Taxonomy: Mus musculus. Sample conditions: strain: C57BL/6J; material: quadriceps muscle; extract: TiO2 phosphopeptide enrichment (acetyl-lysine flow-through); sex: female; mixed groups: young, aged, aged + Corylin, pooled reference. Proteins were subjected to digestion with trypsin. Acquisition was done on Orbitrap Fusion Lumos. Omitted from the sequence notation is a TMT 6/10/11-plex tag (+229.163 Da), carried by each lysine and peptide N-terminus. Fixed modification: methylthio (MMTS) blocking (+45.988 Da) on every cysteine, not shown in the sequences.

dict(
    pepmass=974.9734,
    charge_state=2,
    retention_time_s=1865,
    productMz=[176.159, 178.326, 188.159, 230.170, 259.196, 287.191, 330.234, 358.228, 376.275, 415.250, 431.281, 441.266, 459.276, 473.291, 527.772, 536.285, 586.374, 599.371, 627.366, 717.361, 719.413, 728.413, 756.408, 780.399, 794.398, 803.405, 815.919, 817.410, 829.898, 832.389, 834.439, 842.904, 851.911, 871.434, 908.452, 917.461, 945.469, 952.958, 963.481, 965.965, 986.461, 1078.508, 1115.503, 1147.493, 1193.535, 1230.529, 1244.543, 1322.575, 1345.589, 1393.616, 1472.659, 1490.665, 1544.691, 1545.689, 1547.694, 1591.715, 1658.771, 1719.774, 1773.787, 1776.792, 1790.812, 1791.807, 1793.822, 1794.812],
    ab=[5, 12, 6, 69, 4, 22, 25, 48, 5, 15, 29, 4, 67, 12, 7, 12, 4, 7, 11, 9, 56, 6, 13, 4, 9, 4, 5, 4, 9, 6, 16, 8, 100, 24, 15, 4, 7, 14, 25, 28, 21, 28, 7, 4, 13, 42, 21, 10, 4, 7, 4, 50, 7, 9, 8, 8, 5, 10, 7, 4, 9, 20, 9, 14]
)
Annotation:
230.17: cleaved tag
259.20: a1
287.19: b1
330.23: a2
358.23: b2
431.28: a3
441.27: b3-18
459.28: b3
473.29: int(DK)
586.37: int(KDI)
599.37: a5
627.37: b5
717.36: int(DEDK)
719.41: y4
728.41: a6
756.41: b6
794.40: b11(2+)
817.41: y5-17
834.44: y5
842.90: b12-18(2+)
851.91: b12(2+)
871.43: b7
908.45: b13(2+)
945.47: y6-18
963.48: y6
965.97: precursor-18(2+)
986.46: b8
1078.51: y7
1115.50: b9
1193.54: y8
1230.53: b10
1322.58: y9
1393.62: y10
1472.66: y11-18
1490.67: y11
1591.72: y12
Sequence: GATPAEDDEDKDID (prob. 0.99)
Mods: only the fixed ones
Elemental formula: C75[13C]8H131N17[15N]2O34
Precursor mass error: +0.4 ppm
Backbone bonds with an ion: 13 of 13
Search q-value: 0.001
From protein: Elongation factor 1-delta (Eef1d, P57776)
Position in protein: 145-158
Species: Mus musculus
Cleavage: one end was not made by the enzyme
Residues whose order the peaks leave open: none